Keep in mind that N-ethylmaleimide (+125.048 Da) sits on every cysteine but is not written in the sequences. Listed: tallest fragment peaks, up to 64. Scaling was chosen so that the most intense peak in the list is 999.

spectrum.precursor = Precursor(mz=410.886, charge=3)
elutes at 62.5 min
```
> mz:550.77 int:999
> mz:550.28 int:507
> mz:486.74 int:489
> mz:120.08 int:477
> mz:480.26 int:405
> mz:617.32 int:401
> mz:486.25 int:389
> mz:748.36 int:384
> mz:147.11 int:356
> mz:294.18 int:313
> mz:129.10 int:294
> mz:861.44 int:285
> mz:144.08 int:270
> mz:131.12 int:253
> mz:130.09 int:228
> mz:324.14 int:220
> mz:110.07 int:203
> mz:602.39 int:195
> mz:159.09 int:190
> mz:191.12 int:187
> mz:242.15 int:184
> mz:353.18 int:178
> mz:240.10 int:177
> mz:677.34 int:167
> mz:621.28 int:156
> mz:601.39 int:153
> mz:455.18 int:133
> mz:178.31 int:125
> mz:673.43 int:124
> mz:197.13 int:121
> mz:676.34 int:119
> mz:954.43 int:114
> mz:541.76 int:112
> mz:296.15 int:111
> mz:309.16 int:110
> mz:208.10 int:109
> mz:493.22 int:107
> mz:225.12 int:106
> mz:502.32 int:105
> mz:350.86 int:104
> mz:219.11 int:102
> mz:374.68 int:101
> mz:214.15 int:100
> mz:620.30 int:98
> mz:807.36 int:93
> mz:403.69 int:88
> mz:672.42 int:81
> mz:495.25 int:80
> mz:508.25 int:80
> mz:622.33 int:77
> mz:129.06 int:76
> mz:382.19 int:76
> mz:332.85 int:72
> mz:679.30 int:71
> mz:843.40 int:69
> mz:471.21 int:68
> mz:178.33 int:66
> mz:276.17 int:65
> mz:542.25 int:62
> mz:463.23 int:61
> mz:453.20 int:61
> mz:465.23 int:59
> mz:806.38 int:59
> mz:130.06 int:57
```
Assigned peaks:
y1 147.11
y2 294.18
y3 480.26
y4 617.32
y4++ 309.16
y5 748.36
y5++ 374.68
y6 861.44
y7++ 495.25
b2 242.15
y1-H2O 129.10
y1-NH3 130.09
y2-H2O 276.17
y3-NH3 463.23
y7-NH3++ 486.74
y8-NH3++ 550.77
b2-NH3 225.12
b3-NH3 353.18
a2 214.15
internal HW-CO 296.15
internal HW 324.14
internal LMH 382.19
internal MHW 455.18
internal HWF 471.21
H immonium 110.07
F immonium 120.08
W immonium 159.09
Best match: LQQLMHWFK
Reliability: near certain
Lower-ranked matches: none
Modified residues: none
Backbone bonds with an ion: 7 of 8
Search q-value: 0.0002
Observed mass: 1229.636 Da

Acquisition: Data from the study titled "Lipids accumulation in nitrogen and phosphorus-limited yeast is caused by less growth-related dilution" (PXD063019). The study covers Yarrowia lipolytica and Rhodotorula toruloides. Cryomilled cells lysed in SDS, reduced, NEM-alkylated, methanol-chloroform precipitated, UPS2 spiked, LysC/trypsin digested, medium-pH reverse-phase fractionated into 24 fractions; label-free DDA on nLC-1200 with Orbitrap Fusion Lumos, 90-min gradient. Sample details: strain: IFO0880; material: cells; method: label-free data-dependent acquisition, Orbitrap Fusion Lumos. Protein cleavage by trypsin. Fragmentation type: HCD.